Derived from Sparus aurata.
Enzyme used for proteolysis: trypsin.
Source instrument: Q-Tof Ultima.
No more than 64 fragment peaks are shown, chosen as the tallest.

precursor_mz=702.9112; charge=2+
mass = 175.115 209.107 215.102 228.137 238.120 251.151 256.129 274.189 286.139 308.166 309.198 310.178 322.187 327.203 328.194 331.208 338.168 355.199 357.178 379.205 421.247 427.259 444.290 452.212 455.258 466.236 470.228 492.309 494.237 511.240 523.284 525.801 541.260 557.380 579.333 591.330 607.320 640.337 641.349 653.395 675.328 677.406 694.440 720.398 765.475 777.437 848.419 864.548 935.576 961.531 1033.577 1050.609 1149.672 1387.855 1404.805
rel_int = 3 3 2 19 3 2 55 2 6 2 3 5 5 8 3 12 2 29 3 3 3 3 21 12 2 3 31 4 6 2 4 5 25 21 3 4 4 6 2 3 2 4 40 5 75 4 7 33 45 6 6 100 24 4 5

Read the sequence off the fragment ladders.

Precursor neutral mass is 1403.808 Da (m/z 702.9112, charge state 2+).

From the C-terminus, the y series, with water plus one proton (19.018) as its origin:
y1 175.115: +156.097 = R
y2 274.189: +99.074 = V
y3 331.208: +57.019 = G
y4 444.290: +113.082 = L/I
y5 557.380: +113.090 = L/I
y6 694.440: +137.060 = H
y7 765.475: +71.035 = A
y8 864.548: +99.073 = V
y9 935.576: +71.028 = A
y10 1050.609: +115.033 = D
y11 1149.672: +99.063 = V
Gap between the last y ion and the whole peptide (MH+): 255.14 = an unresolved gap

So far the sequence reads [gap 255.14]VDAVAHLLGVR, with masses in place of the unread parts. Each L may be isoleucine.

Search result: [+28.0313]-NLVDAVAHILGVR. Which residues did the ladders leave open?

255.14 = [+28.0313]-NL (calculated 255.158)
The whole peptide comes to 1403.825 Da, against 1403.808 measured.

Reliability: 0.90
Annotated peaks: y1+ 175.115, int(AH) 209.107, int(VD) 215.102, int(HI) 251.151, y2+ 274.189, int(VDA) 286.139, int(VAH) 308.166, int(AHI) 322.187, y3+ 331.208, int(DAVA) 357.178, int(AVAH) 379.205, y4-NH3+ 427.259, y4+ 444.290, b5-H2O+ 523.284, y10++ 525.801, y5+ 557.380, y6-NH3+ 677.406, y6+ 694.440, y7+ 765.475, y8+ 864.548, y9+ 935.576, b9+ 961.531, y10-NH3+ 1033.577, y10+ 1050.609, y11+ 1149.672